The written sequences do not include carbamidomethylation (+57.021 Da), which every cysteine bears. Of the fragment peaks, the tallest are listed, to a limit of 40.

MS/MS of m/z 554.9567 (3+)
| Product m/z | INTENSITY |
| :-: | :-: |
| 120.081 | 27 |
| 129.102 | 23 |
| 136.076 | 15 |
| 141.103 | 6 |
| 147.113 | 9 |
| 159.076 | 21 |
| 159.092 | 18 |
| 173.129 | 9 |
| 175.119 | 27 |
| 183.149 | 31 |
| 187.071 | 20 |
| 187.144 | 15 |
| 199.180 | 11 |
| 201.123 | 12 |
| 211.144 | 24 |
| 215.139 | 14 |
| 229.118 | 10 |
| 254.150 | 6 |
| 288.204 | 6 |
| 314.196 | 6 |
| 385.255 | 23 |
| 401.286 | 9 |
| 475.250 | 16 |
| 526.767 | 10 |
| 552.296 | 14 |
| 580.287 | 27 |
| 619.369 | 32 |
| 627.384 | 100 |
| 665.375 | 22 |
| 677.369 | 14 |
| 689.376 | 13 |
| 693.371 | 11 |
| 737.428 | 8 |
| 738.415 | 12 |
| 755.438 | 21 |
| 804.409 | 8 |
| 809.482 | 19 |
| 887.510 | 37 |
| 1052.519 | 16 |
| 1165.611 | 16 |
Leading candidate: GETPLIDGNFPHPIR
P(correct): 0.99
Other contenders: nothing close
Modifications: none
Calculated mass: 1661.8526 Da
Mass error: -2.6 ppm
Taxon: Verticillium dahliae
Measured neutral mass: 1661.848 Da
Marked peaks: 175.119 y1 +R, 288.204 y2 +I, 385.255 y3 +P, 619.369 y5 +PH, 1052.519 y9, 526.767 y9++, 1165.611 y10 +I, 187.071 b2 +GE, 159.076 a2, 120.081 immonium F

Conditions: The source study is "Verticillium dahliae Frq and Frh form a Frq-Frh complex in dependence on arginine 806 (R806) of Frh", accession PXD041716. Biological source: Verticillium dahliae JR2. The study tests whether the clock proteins Frq and Frh of the plant pathogenic fungus Verticillium dahliae form a complex, and whether this depends on arginine 806 of Frh. GFP pull-downs from strains expressing Frh-GFP or Frh(R806H)-GFP were compared with a wild-type control carrying free GFP, in three biological replicates. The sample: strain: JR2; material: mycelium; medium: simulated xylem medium; time: 2 days; extract: GFP pull-down eluate. The proteins had been digested by trypsin. MS instrument: Q Exactive HF. Multiply charged fragments may be listed at their singly charged m/z, since the data were charge-deconvoluted.